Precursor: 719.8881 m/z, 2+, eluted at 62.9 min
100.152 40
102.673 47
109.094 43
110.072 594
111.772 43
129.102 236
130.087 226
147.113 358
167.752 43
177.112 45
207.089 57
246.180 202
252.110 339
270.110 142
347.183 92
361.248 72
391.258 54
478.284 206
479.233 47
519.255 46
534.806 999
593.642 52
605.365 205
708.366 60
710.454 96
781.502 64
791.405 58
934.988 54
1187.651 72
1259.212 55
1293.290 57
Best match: HNINTGLTNIDVK (confidence 90%)
Mods: none | Formula: C61H103N19O21 | From protein: Choline/ethanolamine transporter FLVCR1 (Flvcr1, B2RXV4) | Species: Mus musculus | Neutral mass: 1437.762 Da | Order taken from the database: H1-N2, I3-N4, T5-D11
Fragment ions:
100.152 40 ?
102.673 47 ?
109.094 43 ?
110.072 594 imm(H)
111.772 43 ?
129.102 236 y1-H2O
130.087 226 y1-NH3
147.113 358 y1
167.752 43 ?
177.112 45 ?
207.089 57 ?
246.180 202 y2
252.110 339 b2
270.110 142 ?
347.183 92 b3-H2O
361.248 72 ?
391.258 54 ?
478.284 206 ?
479.233 47 b4
519.255 46 ?
534.806 999 ?
593.642 52 ?
605.365 205 ?
708.366 60 ?
710.454 96 ?
781.502 64 ?
791.405 58 ?
934.988 54 ?
1187.651 72 y11
1259.212 55 ?
1293.290 57 ?

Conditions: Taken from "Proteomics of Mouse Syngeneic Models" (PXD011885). The analysed material came from Mus musculus. The sample: strain: LLCsr; tumor type: lung cancer; extract: membrane-enriched fraction. Protease: trypsin. The measurements used Q Exactive as the mass spectrometer and HCD for fragmentation.